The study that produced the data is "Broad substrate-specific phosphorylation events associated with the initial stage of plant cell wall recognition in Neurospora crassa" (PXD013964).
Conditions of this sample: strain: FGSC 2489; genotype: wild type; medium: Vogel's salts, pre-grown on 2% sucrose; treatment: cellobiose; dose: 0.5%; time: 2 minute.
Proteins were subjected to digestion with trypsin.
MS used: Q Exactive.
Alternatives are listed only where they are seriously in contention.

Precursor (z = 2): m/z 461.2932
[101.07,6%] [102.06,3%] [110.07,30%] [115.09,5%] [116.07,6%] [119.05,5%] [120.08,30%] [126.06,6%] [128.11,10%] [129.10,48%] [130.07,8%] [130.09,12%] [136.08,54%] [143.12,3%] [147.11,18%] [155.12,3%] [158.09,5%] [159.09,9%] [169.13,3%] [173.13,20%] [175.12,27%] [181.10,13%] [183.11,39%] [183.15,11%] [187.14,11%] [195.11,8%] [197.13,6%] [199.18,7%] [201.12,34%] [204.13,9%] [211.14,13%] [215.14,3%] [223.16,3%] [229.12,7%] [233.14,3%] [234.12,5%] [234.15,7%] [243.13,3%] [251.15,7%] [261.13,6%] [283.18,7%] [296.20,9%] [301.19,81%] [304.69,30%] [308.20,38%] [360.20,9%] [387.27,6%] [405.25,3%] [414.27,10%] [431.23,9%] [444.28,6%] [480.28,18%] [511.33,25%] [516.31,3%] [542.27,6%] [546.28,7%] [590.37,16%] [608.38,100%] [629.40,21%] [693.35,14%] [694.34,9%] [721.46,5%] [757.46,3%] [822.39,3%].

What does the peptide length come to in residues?
9 residues in total.

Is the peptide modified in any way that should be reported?
No, nothing to report.

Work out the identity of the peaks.
147.11 (y1) | 204.13 (y2) | 301.19 (y3) | 414.27 (y4) | 511.33 (y5) | 608.38 (y6) | 304.69 (y6++) | 721.46 (y7) | 201.12 (b2) | 129.10 (y1-H2O) | 130.09 (y1-NH3) | 283.18 (y3-H2O) | 183.11 (b2-H2O) | 296.20 (b3-H2O) | 757.46 (b8-H2O) | 173.13 (a2) | 183.15 (internal-IP-CO) | 187.14 (internal-TI-CO) | 195.11 (internal-PP) | 197.13 (internal-TI-H2O) | 211.14 (internal-IP) | 215.14 (internal-TI) | 308.20 (internal-IPP) | 405.25 (internal-PPLP)

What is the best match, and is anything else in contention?
VTIPPLPGK
Confidence: high, 99%
Alternatives: none found